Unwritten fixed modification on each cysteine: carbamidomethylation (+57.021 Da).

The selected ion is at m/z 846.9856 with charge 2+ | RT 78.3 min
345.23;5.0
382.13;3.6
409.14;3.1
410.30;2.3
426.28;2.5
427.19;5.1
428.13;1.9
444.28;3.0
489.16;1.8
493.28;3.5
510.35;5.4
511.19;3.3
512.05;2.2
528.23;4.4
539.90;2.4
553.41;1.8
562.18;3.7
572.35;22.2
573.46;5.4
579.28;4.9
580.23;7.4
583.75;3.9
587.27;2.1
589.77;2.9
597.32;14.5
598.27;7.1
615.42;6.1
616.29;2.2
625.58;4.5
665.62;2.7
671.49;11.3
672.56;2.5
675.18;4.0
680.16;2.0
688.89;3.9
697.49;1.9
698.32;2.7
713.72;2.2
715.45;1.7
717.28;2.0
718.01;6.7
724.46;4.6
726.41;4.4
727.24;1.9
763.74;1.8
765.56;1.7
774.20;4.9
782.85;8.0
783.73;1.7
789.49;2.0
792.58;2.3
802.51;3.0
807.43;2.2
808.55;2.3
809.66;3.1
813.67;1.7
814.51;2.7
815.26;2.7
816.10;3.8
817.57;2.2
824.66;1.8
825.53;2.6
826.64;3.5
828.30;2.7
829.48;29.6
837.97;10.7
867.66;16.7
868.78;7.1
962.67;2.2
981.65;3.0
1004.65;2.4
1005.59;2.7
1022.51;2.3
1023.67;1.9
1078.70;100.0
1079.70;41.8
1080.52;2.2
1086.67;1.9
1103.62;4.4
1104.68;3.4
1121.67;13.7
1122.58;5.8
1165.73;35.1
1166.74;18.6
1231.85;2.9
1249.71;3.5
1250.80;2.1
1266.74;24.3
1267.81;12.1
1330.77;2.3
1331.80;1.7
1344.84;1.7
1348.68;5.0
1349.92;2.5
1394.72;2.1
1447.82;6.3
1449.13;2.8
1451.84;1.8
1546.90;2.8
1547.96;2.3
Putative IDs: {"AGIGQTSPNPVVGAVVVK": "99%"}
Theoretical neutral mass: 1691.9570 Da
Share of listed intensity explained: 65%
Species: Thermaerobacillus caldiproteolyticus
Precursor neutral mass: 1691.957 Da
Residues the ladder does not order: A1-I3, G4-Q5, P10-V11, G13-A14, V17-K18
Peaks accounted for: y3 (345.23), y4 (444.28), y6 (572.35), y7 (671.49), y9 (867.66), y10 (981.65), y11 (1078.70), y11²⁺ (539.90), y12 (1165.73), y13 (1266.74), y15²⁺ (726.41), b5 (427.19), b6 (528.23), b7 (615.42), b11 (1022.51), b12 (1121.67), b15 (1348.68), b16 (1447.82), b6-H2O (510.35), b7-H2O (597.32), b11-NH3 (1005.59), b12-H2O (1103.62), b15-H2O (1330.77), a7 (587.27), p-H2O²⁺ (837.97), b5 iso1 (428.13), y6 iso1 (573.46), b7 iso1 (616.29), y7 iso1 (672.56), y9 iso1 (868.78), y11 iso1 (1079.70), b12 iso1 (1122.58), y12 iso1 (1166.74), y13 iso1 (1267.81)

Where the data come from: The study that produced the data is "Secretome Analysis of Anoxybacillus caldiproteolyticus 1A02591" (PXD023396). Sample from Thermaerobacillus caldiproteolyticus. Experimental condition: strain: 1A02591; material: culture supernatant (secretome); medium: casein medium (0.3% casein, 0.2% yeast extract, artificial seawater, pH 7.5); time: 12 h growth at 55°C; extract: TCA/acetone precipitated proteins, trypsin digest; genome: JAEILW000000000. Proteins were digested with trypsin. The instrument in this experiment was LTQ Orbitrap Elite; ions were fragmented by CID. Fragment tolerance: 0.5 m/z.